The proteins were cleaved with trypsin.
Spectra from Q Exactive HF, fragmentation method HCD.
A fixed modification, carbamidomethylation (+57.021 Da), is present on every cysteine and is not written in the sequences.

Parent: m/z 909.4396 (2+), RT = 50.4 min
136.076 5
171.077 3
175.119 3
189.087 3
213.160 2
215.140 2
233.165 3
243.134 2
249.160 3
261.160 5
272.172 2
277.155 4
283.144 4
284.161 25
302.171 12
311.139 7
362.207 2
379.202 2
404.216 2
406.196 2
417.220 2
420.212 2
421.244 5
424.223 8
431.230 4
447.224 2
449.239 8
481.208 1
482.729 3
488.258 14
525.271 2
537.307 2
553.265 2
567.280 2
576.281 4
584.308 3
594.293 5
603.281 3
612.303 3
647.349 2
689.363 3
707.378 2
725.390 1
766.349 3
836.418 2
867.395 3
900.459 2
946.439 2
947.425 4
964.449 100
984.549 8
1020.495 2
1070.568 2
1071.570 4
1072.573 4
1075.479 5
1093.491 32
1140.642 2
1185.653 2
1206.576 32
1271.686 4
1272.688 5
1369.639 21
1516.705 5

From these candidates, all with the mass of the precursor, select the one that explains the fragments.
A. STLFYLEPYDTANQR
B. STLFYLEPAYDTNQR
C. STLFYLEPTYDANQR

C. Count the b and y ions that match: 15 for A, 14 for B and 17 for C.

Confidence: near certain, 99%
What each peak is: {"175.119": "y1", "417.220": "y3", "488.258": "y4", "603.281": "y5", "766.349": "y6", "867.395": "y7", "964.449": "y8", "482.729": "y8++", "1093.491": "y9", "1206.576": "y10", "1369.639": "y11", "1516.705": "y12", "189.087": "b2", "302.171": "b3", "449.239": "b4", "612.303": "b5", "725.390": "b6", "946.439": "y8-H2O", "947.425": "y8-NH3", "1075.479": "y9-H2O", "171.077": "b2-H2O", "284.161": "b3-H2O", "431.230": "b4-H2O", "594.293": "b5-H2O", "707.378": "b6-H2O", "836.418": "b7-H2O", "421.244": "a4", "584.308": "a5", "215.140": "internal TL", "233.165": "internal LF-CO", "243.134": "internal LE", "249.160": "internal YL-CO", "261.160": "internal LF", "277.155": "internal YL", "283.144": "internal FY-CO", "311.139": "internal FY", "362.207": "internal TLF", "406.196": "internal YLE", "424.223": "internal LFY", "525.271": "internal TLFY", "537.307": "internal LFYL", "553.265": "internal FYLE", "136.076": "immonium Y"}